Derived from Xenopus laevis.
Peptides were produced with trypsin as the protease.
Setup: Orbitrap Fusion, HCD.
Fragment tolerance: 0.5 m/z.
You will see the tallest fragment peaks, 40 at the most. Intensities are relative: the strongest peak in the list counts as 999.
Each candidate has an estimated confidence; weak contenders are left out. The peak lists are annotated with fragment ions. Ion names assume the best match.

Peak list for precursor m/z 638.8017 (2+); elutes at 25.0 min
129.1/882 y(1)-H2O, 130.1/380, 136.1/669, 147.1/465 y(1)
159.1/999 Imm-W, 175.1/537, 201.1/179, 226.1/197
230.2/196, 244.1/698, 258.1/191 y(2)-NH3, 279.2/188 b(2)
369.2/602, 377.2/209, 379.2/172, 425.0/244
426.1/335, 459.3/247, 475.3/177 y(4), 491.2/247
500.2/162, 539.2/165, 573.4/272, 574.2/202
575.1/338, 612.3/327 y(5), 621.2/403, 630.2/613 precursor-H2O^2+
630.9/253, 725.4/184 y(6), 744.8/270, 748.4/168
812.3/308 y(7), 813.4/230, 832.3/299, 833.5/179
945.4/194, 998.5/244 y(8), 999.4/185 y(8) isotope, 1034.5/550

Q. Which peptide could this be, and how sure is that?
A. YDWSIHEAQK, probability 99%

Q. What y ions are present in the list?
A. y1, y4, y5, y6, y7 and y8.

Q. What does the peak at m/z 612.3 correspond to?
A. Ion: y(5). m/z: 612.3. Corresponds to the last 5 residues (HEAQK), charge 1+.